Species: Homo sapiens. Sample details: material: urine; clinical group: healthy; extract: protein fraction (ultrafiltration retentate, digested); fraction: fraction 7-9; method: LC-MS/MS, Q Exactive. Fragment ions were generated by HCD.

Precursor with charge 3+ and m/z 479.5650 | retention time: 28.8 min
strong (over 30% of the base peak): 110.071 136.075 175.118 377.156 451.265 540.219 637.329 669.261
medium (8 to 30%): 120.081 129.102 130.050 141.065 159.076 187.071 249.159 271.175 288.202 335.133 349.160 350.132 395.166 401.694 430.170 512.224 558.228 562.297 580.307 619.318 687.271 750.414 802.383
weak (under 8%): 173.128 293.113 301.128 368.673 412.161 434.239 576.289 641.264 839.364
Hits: {"EQHYELGEYIR": 0.99}
Mods: none
Chemical formula: C64H93N17O21
Theoretical neutral mass: 1435.6732 Da
Mass error: -0.0 ppm
Taxon: Homo sapiens
Identified fragments: y5 637.329, y3 451.265, imm(Y) 136.075, y1 175.118, b5-H2O 669.261, b3-H2O 377.156, b4-H2O 540.219, imm(H) 110.071, y4 580.307, y2 288.202, b5 687.271, b3 395.166, internal GE 187.071, y5-H2O 619.318, y6 750.414, internal GE-CO 159.076, internal GEY 350.132, b5-H2O++ 335.133, b4 558.228, y2-NH3 271.175, y4-H2O 562.297, internal HYE 430.170, internal YE 293.113, internal HY 301.128, internal HYE-H2O 412.161, b7-H2O 839.364, y3-NH3 434.239